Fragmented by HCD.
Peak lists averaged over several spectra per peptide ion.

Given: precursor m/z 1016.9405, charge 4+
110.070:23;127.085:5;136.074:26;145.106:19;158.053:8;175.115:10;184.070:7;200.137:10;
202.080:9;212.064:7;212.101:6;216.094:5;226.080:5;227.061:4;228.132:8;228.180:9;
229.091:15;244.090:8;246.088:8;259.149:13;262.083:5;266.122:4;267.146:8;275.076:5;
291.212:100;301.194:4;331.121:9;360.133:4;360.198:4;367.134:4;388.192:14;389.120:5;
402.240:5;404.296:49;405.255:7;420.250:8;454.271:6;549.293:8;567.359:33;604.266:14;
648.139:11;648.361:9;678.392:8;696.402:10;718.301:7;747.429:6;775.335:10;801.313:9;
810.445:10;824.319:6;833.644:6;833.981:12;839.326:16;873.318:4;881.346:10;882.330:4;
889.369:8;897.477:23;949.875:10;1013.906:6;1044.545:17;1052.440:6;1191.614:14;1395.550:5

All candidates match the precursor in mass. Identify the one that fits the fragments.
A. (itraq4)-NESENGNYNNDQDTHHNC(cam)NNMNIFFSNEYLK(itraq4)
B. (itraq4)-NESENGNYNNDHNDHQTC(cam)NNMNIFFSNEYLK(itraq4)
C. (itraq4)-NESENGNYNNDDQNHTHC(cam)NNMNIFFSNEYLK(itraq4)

Option B. b and y ion matches: 18 for A, 21 for B and 18 for C.

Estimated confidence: high, 99%
Fragment annotation:
291.212 → y_1
404.296 → y_2
567.359 → y_3
136.074 → immonium Y
897.477 → y_6
110.070 → immonium H
145.106 → whole tag
1044.545 → y_7
839.326 → b_20 3+
229.091 → int(NN)
1191.614 → y_8
604.266 → b_4
388.192 → b_2
259.149 → b_1
810.445 → y_5
200.137 → int(NI-CO)
949.875 → b_15 2+
696.402 → y_4
775.335 → b_6
881.346 → b_14 2+
202.080 → int(SN)
801.313 → b_19 3+
331.121 → int(SEN)
246.088 → int(NM)
228.132 → int(NI)
678.392 → y_4-H2O
889.369 → b_7
244.090 → int(EN)
718.301 → b_5
184.070 → int(SN-H2O)
1013.906 → b_16 2+
1052.440 → b_8
262.083 → int(TC(cam))
389.120 → int(C(cam)NN)
216.094 → int(EN-CO)
275.076 → int(C(cam)N)
1395.550 → b_11
226.080 → int(EN-H2O)
367.134 → int(NDH)
360.133 → int(NNM)
360.198 → a_2
266.122 → int(HQ)